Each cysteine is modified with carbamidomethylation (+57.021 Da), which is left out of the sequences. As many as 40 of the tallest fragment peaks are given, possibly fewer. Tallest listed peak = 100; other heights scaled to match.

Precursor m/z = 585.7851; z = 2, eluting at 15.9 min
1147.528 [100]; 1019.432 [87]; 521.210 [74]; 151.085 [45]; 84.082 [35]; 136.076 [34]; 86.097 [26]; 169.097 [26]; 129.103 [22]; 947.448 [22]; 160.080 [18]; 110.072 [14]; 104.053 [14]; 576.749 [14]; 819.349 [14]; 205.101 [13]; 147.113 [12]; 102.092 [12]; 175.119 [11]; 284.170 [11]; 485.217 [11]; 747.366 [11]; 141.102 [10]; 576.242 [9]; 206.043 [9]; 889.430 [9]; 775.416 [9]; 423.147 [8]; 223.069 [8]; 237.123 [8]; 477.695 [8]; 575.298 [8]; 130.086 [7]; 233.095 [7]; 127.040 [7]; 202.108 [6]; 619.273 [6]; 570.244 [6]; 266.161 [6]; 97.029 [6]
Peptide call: MTYTVYQHK, probability 99%
Mods: none | Calculated mass: 1169.5539 Da | Matched intensity: 25% | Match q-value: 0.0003 | Protein: Falcilysin (FLN, Q76NL8) | Protein positions: 84-92 | Taxon: Plasmodium falciparum | Measured neutral mass: 1169.556 Da
Fragment matches:
- immonium K-NH3, 84.082
- immonium M, 104.053
- immonium H, 110.072
- y1-H2O, 129.103
- y1-NH3, 130.086
- immonium Y, 136.076
- y1, 147.113
- a2, 205.101
- b2, 233.095
- y2-H2O, 266.161
- y2, 284.170
- y4, 575.298
- y6, 775.416

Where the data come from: Sampled organism(s): Plasmodium falciparum 3D7. Conditions of this sample: material: parasite lysate (asexual erythrocytic stages); genotype: GFP-expressing control; treatment: GFP-Trap immunoprecipitation; time: asynchronous culture; medium: RPMI 1640-albumax with human erythrocytes; extract: GFP-Trap eluate, in-gel tryptic digest. Digestion enzyme: trypsin. Tandem mass spectra were obtained on Q Exactive HF by means of HCD fragmentation.